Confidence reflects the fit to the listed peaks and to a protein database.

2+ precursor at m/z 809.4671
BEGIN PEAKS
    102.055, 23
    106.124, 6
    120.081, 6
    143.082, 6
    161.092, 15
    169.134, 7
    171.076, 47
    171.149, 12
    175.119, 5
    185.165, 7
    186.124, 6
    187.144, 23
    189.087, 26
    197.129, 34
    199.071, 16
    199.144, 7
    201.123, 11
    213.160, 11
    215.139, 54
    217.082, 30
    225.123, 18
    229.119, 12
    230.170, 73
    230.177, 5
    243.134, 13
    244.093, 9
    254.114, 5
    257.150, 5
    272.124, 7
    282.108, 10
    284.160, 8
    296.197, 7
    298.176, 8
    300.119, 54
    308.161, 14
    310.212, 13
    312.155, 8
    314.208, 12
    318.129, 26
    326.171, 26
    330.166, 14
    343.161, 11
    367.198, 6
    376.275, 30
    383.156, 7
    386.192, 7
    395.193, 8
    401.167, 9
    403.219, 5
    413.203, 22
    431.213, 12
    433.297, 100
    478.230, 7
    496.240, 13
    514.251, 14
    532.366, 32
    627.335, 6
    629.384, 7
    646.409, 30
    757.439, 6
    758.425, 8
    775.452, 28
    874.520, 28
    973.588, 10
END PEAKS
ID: TSELTLVVENVGK[TMT6plex]
Match confidence: 0.99
Lower-ranked matches: none found
Mods: a TMT 6/10/11-plex tag on K13
Intensity explained: 83%
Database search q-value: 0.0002
Neutral mass: 1616.920 Da
Order not shown by the fragments: T1-S2, T5-L6
Annotation:
| m/z | ion |
|---|---|
| 376.275 | y1 |
| 433.297 | y2 |
| 532.366 | y3 |
| 646.409 | y4 |
| 775.452 | y5 |
| 874.520 | y6 |
| 973.588 | y7 |
| 189.087 | b2 |
| 318.129 | b3 |
| 431.213 | b4 |
| 629.384 | y4-NH3 |
| 757.439 | y5-H2O |
| 758.425 | y5-NH3 |
| 171.076 | b2-H2O |
| 300.119 | b3-H2O |
| 413.203 | b4-H2O |
| 514.251 | b5-H2O |
| 627.335 | b6-H2O |
| 161.092 | a2 |
| 403.219 | a4 |
| 171.149 | int VV-CO |
| 185.165 | int LV-CO |
| 187.144 | int LT-CO |
| 197.129 | int LT-H2O |
| 199.071 | int SE-H2O |
| 199.144 | int VV |
| 201.123 | int VE-CO |
| 213.160 | int LV |
| 215.139 | int LT |
| 217.082 | int SE |
| 225.123 | int EL-H2O |
| 229.119 | int VE |
| 243.134 | int EL |
| 244.093 | int EN |
| 296.197 | int TLV-H2O |
| 312.155 | int SEL-H2O |
| 314.208 | int TLV |
| 330.166 | int SEL |
| 343.161 | int VEN |
| 102.055 | imm(E) |
| 230.170 | cleaved tag |

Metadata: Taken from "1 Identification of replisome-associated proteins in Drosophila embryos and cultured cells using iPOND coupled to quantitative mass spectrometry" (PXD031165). Derived from Drosophila melanogaster. Recorded for this sample: material: whole embryos; time: 3-5 h after egg laying (post-MZT); extract: iPOND streptavidin pull-down of EdU-labelled nascent chromatin; multiplexed conditions: EdU pulse and thymidine chase replicates. The protease used was trypsin. MS/MS fragmentation: HCD.